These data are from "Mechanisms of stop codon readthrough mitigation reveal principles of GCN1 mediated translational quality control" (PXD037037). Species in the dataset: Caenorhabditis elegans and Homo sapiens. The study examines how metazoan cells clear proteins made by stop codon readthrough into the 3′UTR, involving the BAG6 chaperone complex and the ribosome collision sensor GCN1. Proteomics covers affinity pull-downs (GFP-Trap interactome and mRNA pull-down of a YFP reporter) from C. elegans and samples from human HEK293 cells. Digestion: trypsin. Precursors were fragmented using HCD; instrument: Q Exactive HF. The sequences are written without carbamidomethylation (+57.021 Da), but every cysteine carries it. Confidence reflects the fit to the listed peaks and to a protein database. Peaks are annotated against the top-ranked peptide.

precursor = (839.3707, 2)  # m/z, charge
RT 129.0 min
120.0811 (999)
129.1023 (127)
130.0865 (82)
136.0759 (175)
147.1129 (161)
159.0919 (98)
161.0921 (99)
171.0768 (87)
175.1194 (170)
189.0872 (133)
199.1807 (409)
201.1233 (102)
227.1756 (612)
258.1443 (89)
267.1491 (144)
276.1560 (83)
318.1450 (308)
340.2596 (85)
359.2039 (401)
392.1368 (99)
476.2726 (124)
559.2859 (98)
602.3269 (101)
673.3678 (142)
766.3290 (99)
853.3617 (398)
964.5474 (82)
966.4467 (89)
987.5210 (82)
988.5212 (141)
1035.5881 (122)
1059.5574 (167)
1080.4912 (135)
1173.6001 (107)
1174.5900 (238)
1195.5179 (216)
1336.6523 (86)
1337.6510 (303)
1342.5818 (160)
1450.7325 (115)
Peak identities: -
Rank 1: unassigned
Precursor neutral mass: 1676.727 Da